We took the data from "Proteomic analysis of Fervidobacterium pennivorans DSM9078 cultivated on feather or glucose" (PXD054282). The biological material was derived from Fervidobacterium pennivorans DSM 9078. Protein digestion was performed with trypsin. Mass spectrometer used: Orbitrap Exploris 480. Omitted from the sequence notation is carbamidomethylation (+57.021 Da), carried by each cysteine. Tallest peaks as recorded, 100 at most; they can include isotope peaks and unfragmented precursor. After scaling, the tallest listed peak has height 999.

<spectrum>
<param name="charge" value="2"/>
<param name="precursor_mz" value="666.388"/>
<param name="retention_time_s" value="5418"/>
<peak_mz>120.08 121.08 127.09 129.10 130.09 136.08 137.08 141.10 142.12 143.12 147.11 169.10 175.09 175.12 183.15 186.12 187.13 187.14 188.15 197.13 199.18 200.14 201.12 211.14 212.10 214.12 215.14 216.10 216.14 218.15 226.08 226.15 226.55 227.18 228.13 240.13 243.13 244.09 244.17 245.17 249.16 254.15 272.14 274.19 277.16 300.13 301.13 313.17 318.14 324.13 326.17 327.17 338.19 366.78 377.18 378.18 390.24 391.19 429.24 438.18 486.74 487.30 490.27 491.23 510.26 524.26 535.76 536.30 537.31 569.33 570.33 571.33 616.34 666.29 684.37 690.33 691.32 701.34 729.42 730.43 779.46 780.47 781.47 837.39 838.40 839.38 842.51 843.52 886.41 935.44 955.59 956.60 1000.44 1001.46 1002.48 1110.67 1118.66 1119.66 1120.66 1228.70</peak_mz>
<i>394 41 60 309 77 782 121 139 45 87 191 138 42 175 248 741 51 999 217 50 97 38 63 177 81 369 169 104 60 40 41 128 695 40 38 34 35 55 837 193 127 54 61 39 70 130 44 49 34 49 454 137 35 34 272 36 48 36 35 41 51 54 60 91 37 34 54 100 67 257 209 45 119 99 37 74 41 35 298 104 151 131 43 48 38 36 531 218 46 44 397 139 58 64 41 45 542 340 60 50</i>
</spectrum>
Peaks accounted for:
immonium Y	136.08
a(2)	186.12
y(9)	1118.66
y(7)	842.51
y(8)	955.59
b(2)	214.12
y(9) isotope	1119.66
y(6)	729.42
b(3)	377.18
y(7) isotope	843.52
y(1)	175.12
y(8) isotope	956.60
immonium Y isotope	137.08
y(5)	616.34
y(6) isotope	730.43
b(4)	490.27
y(9) 2nd isotope	1120.66
y(4)	487.30
a(2) isotope	187.13
internal YIL	390.24
y(2)	274.19
b(3) isotope	378.18
Leading candidate: NVYILLENVVR - 0.99
Theoretical neutral mass: 1330.7609 Da | Protein match: Probable endonuclease 4 (nfo, H9UCY9) | Species: Fervidobacterium pennivorans | Measured neutral mass: 1330.761 Da | Stretches of unproven order: N1-V2, N8-V9